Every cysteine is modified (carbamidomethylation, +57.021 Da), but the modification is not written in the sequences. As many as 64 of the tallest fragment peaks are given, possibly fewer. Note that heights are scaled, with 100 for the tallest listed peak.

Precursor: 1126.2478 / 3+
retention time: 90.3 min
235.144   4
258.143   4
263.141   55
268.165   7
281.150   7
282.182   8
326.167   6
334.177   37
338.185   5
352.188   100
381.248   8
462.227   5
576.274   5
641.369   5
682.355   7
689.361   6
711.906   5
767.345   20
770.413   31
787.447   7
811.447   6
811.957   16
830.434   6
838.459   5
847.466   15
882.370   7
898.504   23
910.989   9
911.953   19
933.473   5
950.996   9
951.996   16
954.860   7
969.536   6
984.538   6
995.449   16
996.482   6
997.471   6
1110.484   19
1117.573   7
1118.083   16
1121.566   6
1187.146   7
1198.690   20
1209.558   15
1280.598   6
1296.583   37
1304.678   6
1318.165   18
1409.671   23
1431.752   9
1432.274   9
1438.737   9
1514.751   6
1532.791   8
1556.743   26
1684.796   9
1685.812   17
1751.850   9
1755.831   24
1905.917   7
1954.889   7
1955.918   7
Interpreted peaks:
y2 +YR: 338.185
y5 +WNE: 767.345
y6 +D: 882.370
y7 +L: 995.449
y8 +D: 1110.484
y9 +V: 1209.558
y10 +S: 1296.583
y11 +L: 1409.671
y12 +F: 1556.743
y13 +Q: 1684.796
y14 +A: 1755.831
b6: 641.369
b7 +E: 770.413
b8 +K: 898.504
b14(2+): 711.906
b16(2+) +AQ: 811.447
b18(2+) +AQ: 910.989
b19(2+) +F: 984.538
b17-NH3(2+): 838.459
int(GSL): 258.143
int(PAL): 282.182
y13 M+1: 1685.812
Sequence: RVQGSLEKPALATAAQAQFLSVDLDWNEYR
Assignment confidence: 0.99
Monoisotopic mass: 3375.7212 Da
Backbone bonds with an ion: 15 of 29
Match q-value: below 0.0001
Taxon: Myxococcus xanthus
Residues the ladder does not order: R1-L6, P9-A14, A15-Q16, W26-E28, Y29-R30

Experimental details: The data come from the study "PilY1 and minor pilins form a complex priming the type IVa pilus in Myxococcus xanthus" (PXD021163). The biological source of the sample is Myxococcus xanthus DK 1622. The sample was digested using trypsin. The experiment used Q Exactive as its mass spectrometer.